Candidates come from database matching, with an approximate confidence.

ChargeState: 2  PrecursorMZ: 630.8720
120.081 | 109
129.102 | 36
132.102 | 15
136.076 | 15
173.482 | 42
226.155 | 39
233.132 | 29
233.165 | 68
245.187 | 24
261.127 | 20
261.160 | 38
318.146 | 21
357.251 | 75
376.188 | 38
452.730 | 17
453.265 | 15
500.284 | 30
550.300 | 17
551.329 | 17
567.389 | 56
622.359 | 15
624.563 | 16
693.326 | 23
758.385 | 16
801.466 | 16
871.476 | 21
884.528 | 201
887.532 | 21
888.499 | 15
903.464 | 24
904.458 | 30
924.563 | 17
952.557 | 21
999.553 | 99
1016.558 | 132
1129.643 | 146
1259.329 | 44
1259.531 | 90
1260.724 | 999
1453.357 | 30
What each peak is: 1129.64: b10; 1016.56: b9; 233.13: a2; 245.19: y2; 887.53: y8; 952.56: b9-CH4SO; 871.48: b8-NH3; 261.13: b2; 801.47: b7; 132.10: y1; 622.36: precursor-NH3²⁺; 888.50: b8
Leading candidate: M(ox)LLGRLTSQLL, confident
Calculated mass: 1259.7271 Da | Error: +1.8 ppm | Measured neutral mass: 1259.729 Da | Order taken from the database: M1-L2, G4-T7
Probable co-eluting peptide: FLDPGYPLPKL (2+), giving 261.16: b2; 357.25: y3; 376.19: b3; 567.39: y5; 693.33: b6; 884.53: y8; 903.46: b8; 999.55: y9

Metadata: The sample material stems from Homo sapiens. The sample: run type: fraction series; strain: SK-N-MC expressing HLA-A*02:01; material: cells; health: Ewing sarcoma; treatment: untreated; extract: HLA class I peptides (bb7.2 immunoprecipitation); fraction: 2. The samples were not digested with a protease. The data come from Orbitrap Fusion.